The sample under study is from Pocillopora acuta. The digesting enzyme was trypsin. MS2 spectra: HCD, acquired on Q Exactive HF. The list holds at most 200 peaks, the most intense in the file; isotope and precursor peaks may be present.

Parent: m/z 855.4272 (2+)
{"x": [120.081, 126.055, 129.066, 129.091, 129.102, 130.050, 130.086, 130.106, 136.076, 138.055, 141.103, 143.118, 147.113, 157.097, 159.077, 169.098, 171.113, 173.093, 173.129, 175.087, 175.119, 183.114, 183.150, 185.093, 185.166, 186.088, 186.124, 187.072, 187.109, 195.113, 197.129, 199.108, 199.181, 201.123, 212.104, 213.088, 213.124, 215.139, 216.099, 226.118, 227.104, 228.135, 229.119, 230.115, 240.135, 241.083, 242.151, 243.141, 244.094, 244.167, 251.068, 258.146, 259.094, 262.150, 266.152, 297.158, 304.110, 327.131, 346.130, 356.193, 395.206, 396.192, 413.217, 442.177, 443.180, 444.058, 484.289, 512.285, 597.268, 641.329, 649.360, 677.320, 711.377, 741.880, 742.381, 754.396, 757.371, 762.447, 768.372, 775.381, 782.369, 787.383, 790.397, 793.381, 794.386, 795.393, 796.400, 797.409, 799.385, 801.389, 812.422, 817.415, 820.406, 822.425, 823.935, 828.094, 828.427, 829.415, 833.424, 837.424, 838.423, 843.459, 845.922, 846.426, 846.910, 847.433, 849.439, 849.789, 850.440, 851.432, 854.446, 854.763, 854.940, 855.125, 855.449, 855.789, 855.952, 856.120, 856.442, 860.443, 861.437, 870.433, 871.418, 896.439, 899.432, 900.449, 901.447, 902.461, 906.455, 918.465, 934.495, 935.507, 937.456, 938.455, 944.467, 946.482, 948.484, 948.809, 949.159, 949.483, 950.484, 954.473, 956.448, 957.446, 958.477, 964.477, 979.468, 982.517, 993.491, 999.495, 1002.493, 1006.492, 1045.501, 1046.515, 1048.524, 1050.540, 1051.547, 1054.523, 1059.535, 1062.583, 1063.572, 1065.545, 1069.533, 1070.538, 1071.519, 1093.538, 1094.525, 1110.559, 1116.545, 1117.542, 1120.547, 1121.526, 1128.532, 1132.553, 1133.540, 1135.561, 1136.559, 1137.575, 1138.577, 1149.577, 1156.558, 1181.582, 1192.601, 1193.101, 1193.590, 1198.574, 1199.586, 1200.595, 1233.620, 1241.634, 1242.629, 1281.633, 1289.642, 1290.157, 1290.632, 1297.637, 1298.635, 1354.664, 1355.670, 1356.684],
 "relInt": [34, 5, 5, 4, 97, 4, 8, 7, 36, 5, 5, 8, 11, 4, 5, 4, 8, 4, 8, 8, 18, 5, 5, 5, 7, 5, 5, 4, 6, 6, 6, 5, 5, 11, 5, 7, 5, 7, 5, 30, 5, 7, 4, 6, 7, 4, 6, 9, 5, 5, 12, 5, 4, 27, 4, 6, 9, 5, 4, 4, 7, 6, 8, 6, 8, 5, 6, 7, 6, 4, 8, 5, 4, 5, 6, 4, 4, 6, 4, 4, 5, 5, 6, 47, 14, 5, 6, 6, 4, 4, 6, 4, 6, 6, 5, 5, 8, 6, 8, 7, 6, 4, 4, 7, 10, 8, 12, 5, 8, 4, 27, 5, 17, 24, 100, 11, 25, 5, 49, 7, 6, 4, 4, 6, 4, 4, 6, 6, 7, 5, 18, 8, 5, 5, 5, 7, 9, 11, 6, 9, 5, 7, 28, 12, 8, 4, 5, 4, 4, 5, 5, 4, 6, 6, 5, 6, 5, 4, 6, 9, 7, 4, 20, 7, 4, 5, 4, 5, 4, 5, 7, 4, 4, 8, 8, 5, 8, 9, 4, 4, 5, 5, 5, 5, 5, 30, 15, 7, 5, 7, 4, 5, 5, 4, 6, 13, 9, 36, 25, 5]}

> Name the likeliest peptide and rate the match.
1. [+42.0106]-ANKGVELYPVGYDSR (very high)

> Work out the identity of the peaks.
y1 (175.119) | y2 (262.150) | y5 (597.268) | y7 (793.381) | y8 (956.448) | y9 (1069.533) | y10 (1198.574) | y11 (1297.637) | y12 (1354.664) | y13²⁺ (741.880) | b3 (356.193) | b4 (413.217) | b5 (512.285) | b6 (641.329) | b7 (754.396) | b14²⁺ (768.372) | y7-H2O (775.381) | y14-NH3²⁺ (790.397) | b4-H2O (395.206) | b4-NH3 (396.192) | b8-NH3 (900.449) | a5 (484.289) | precursor-H2O²⁺ (846.426) | precursor-NH3²⁺ (846.910) | Y immonium (136.076) | y13²⁺ iso1 (742.381) | y7 iso1 (794.386) | y7 iso2 (795.393) | y8 iso1 (957.446) | y9 iso1 (1070.538) | y10 iso1 (1199.586) | y10 iso2 (1200.595) | y11 iso1 (1298.635) | y12 iso1 (1355.670) | y12 iso2 (1356.684)

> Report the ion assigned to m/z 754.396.
At m/z 754.396 the ion is b7, which denotes the first 7 residues (ANKGVEL), charge 1+.

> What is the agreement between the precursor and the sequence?
Theoretical m/z 855.4283; mass error -1.3 ppm.